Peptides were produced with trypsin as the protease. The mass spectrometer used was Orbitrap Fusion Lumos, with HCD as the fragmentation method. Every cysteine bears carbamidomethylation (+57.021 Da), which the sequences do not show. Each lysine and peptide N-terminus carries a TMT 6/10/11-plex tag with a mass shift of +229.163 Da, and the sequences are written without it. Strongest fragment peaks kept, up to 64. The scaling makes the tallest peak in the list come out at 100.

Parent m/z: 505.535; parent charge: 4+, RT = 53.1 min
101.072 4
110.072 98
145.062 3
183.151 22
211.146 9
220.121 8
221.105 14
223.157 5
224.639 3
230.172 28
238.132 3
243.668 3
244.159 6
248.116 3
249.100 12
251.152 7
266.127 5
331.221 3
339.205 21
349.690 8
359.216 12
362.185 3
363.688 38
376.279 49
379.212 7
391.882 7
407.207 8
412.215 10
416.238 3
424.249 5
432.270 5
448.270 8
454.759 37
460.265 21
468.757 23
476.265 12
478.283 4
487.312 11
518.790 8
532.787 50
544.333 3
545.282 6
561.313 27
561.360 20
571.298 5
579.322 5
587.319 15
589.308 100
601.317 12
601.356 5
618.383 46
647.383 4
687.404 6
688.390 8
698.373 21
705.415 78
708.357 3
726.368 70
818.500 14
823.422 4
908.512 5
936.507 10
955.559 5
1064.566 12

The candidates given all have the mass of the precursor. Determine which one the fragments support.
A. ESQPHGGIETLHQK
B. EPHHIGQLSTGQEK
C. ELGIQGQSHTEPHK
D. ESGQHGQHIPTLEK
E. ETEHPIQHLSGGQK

ETEHPIQHLSGGQK, listed as E.

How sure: 99%
Peak annotations:
- 376.279: y1
- 561.360: y3
- 618.383: y4
- 705.415: y5
- 818.500: y6
- 955.559: y7
- 478.283: y7(2+)
- 647.383: y10(2+)
- 359.216: b1
- 460.265: b2
- 589.308: b3
- 726.368: b4
- 363.688: b4(2+)
- 823.422: b5
- 412.215: b5(2+)
- 936.507: b6
- 468.757: b6(2+)
- 1064.566: b7
- 532.787: b7(2+)
- 601.317: b8(2+)
- 487.312: y2-17
- 244.159: y2-17(2+)
- 544.333: y3-17
- 601.356: y4-17
- 687.404: y5-18
- 688.390: y5-17
- 571.298: b3-18
- 708.357: b4-18
- 331.221: a1
- 432.270: a2
- 561.313: a3
- 698.373: a4
- 908.512: a6
- 145.062: internal SG
- 183.151: internal PI-28
- 211.146: internal PI
- 223.157: internal HL-28
- 238.132: internal QH-28
- 251.152: internal HL
- 266.127: internal QH
- 339.205: internal PIQ
- 379.212: internal IQH
- 476.265: internal HPIQ
- 101.072: immonium Q
- 110.072: immonium H
- 230.172: intact tag